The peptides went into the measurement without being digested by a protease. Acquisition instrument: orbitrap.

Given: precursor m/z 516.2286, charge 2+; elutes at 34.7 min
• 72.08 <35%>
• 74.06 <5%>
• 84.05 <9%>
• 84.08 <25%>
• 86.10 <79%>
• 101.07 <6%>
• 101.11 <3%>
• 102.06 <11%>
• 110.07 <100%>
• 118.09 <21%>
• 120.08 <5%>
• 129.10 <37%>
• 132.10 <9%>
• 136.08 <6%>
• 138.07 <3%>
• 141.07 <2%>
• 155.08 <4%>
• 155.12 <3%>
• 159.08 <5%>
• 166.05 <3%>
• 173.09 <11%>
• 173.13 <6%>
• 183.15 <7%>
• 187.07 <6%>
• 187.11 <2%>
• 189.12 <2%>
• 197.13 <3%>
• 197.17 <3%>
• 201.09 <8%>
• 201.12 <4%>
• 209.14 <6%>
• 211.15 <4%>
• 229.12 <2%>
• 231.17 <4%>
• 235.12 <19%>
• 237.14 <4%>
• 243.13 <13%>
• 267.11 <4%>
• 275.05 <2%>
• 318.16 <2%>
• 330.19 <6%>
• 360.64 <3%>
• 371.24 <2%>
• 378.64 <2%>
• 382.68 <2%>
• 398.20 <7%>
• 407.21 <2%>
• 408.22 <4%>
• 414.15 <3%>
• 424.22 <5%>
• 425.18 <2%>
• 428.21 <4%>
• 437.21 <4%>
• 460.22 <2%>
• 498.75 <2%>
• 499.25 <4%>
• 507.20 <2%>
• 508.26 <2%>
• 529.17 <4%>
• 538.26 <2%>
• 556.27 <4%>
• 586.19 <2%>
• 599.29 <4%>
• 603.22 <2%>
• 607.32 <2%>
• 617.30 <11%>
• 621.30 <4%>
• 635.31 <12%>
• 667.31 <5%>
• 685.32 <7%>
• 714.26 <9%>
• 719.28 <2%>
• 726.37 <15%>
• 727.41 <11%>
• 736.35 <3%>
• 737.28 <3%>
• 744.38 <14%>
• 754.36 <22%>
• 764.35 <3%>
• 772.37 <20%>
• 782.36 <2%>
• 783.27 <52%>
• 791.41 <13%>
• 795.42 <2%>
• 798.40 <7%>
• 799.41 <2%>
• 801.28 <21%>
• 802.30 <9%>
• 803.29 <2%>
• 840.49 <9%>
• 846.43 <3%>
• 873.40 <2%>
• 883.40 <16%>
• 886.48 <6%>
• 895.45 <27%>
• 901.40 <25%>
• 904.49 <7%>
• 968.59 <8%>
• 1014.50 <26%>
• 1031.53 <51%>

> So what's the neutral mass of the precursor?
Neutral mass: 1030.443 Da; formula: (m/z − 1.00728) × 2.

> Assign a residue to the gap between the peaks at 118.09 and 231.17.
The separation is 113.08, consistent with leucine or isoleucine (L/I) at residue mass 113.08.

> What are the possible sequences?
  M(+15.99)EHDGQSLV 99%

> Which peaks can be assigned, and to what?
72.08 [imm. V], 84.05 [imm. E-H2O], 86.10 [imm. L/I], 101.07 [imm. Q], 102.06 [imm. E], 110.07 [imm. H], 118.09 [y1+], 231.17 [y2+], 414.15 [b3+], 529.17 [b4+], 586.19 [b5+], 714.26 [b6+], 783.27 [b7-H2O+], 801.28 [b7+]
Apparently also in the isolation window: HPLEGTHEL [z=2] - 132.10 [y1+], 235.12 [b2+], 398.20 [y3+], 499.25 [y4+], 556.27 [y5+], 635.31 [b6+], 685.32 [y6+], 798.40 [y7+], 895.45 [y8+]